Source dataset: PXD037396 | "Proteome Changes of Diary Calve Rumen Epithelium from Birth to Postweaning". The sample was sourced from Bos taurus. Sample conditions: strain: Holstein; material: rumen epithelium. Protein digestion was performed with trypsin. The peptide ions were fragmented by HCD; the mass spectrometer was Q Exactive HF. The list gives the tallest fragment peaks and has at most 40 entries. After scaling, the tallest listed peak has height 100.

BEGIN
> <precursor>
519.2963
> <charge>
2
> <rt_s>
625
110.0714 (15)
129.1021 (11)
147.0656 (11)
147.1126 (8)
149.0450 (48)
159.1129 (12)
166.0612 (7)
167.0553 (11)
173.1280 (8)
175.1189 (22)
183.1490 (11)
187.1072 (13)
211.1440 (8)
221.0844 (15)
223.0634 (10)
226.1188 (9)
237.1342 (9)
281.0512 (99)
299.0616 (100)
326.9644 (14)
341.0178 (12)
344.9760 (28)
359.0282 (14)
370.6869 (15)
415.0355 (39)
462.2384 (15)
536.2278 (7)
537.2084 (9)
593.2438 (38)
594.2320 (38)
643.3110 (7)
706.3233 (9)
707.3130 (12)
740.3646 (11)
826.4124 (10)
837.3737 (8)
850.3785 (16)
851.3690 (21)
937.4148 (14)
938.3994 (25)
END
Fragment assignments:
110.07: immonium H
129.10: y1-H2O
147.11: y1
237.13: b2
Best hit: VHAALVYHK
Confidence: high
Alternative assignments: none found
PTMs: none; Bonds covered: 2 of 8; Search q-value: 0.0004; Species: Bos taurus; Observed mass: 1036.578 Da; Order not shown by the fragments: V1-H2, A3-H8
Probable second peptide in the scan: VSGSLGGGSC(cam)R (2+), giving y1 175.12, b2 187.11, y5 536.23, y6 593.24, y9 850.38, y10 937.41